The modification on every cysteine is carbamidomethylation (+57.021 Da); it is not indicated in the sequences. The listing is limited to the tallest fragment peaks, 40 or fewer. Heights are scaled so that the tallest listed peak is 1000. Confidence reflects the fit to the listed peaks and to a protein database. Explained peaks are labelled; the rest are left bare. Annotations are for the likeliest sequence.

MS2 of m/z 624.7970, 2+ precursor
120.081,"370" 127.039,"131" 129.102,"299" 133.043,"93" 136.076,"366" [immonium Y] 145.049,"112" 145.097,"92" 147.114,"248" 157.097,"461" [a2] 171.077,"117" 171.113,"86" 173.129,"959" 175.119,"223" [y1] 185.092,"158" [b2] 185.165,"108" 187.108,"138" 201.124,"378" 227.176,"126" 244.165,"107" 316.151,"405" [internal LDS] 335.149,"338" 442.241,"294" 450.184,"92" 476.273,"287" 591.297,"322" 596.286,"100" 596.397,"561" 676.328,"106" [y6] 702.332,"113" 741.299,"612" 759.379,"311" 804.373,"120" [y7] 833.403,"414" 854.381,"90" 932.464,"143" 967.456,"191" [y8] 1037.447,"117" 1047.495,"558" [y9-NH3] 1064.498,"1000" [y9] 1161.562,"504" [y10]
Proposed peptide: SPPYQLDSQ(+0.98)GR, favoured; SPPYQ(+0.98)LDSQGR, outside chance
Observed mass: 1247.579 Da

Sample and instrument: The material is from Homo sapiens. Proteins were cut into peptides with trypsin.